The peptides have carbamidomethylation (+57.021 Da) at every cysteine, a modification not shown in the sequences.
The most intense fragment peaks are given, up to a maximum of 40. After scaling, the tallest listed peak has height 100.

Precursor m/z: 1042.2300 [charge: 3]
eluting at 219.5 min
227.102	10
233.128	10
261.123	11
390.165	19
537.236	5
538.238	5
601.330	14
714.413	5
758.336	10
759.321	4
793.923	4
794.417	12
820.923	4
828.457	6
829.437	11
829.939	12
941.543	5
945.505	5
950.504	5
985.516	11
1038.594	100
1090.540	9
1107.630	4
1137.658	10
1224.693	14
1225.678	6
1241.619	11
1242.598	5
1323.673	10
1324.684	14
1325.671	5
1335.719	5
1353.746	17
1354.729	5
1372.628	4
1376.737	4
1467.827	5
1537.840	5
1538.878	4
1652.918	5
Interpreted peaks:
  601.330 y5
  714.413 y6
  828.457 y7
  941.543 y8
  1038.594 y9
  1137.658 y10
  1224.693 y11
  1353.746 y12
  1537.840 y14
  1107.630 b9
  1335.719 b11
  793.923 b13++
  829.437 b14++
  950.504 b16++
  820.923 b14-NH3++
  985.516 b17-NH3++
  227.102 int PE
  829.939 b14++ isotope
Best candidate: KLNNLTFLYLDHNALESVPLNLPESLR selected as M+1
Estimated confidence: likely
Runners-up: KLNNLTFLYLDHN[Deamidated]ALESVPLNLPESLR (long shot)
Either deamidation, or the instrument picked a heavier isotope.
Species: Homo sapiens

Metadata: Biological source: Homo sapiens. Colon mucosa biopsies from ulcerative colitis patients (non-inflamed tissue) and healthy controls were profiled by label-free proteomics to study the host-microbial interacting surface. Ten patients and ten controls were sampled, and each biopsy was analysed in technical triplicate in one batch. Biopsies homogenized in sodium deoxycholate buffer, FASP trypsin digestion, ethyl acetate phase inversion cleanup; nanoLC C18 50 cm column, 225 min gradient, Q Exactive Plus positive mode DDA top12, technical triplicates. Sample details: material: colon mucosa biopsy (sigmoid); clinical group: healthy control; method: nanoLC C18, Q Exactive Plus, positive DDA, label-free. Proteins were cut into peptides with trypsin. Fragmentation method: HCD.